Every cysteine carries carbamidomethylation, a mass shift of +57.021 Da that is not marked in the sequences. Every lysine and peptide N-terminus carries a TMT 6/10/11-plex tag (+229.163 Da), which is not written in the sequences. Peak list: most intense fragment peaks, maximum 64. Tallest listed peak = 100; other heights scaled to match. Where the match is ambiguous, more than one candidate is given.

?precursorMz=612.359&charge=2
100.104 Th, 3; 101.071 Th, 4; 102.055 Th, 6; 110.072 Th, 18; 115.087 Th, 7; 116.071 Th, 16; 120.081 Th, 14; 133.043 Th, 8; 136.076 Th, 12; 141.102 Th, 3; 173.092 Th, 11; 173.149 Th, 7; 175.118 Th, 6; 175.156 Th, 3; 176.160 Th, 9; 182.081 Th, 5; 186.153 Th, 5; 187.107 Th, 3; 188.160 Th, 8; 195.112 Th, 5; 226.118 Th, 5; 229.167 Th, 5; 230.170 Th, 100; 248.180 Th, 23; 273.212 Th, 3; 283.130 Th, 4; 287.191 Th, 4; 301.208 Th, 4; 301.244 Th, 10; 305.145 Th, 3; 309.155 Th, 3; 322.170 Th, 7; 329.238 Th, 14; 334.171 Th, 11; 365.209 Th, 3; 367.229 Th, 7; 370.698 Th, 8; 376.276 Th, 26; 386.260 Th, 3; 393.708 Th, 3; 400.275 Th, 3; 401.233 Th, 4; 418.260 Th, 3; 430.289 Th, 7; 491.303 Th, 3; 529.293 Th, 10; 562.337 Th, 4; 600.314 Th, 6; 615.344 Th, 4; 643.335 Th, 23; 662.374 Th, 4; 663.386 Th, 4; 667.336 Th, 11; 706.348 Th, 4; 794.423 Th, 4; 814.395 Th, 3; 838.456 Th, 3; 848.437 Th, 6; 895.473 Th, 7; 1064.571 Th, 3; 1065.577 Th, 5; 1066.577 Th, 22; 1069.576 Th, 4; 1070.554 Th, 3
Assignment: VTMTADK
ID confidence: confident, 99%
Modifications: only the fixed ones
Formula: C47[13C]8H96N10[15N]2O16S
Theoretical neutral mass: 1222.6997 Da
Share of listed intensity explained: 34%
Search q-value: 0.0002
Order not shown by the fragments: none
Fragment assignments:
230.170  cleaved tag
376.276  y1
329.238  b1
301.244  a1
895.473  y6
430.289  b2
848.437  b6
662.374  b4
794.423  y5
663.386  y4
562.337  y3
491.303  y2

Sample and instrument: Species sampled: Equus caballus. The sample: material: saliva; mixed conditions: acute abdominal disease and healthy horses with pooled internal standard. Proteins were subjected to digestion with trypsin. The experiment used Q Exactive Plus as its mass spectrometer.